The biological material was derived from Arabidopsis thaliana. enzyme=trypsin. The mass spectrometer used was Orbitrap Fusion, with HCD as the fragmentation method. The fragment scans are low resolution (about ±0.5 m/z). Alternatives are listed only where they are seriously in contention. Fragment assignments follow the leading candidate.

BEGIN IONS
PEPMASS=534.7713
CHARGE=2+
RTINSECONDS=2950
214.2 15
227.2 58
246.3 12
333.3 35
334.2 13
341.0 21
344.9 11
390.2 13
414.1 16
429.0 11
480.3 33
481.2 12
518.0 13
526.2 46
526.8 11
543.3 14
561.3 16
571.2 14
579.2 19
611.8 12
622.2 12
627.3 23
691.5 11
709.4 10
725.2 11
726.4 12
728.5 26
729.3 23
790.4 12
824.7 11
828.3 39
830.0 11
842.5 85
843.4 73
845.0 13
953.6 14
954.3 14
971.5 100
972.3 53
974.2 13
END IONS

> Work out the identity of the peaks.
mz,ion
227.2,b2
246.3,y2
333.3,y3
341.0,b3
480.3,y4
481.2,y4 13C
526.2,parent-H2O(2+)
571.2,b5-H2O
627.3,y5
728.5,y6
842.5,y7
971.5,y8
972.3,y8 13C

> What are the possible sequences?
PENTFFSVK
Assignment confidence: 99%

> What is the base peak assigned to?
At m/z 971.5 the ion is y8, which denotes the last 8 residues (ENTFFSVK), charge 1+.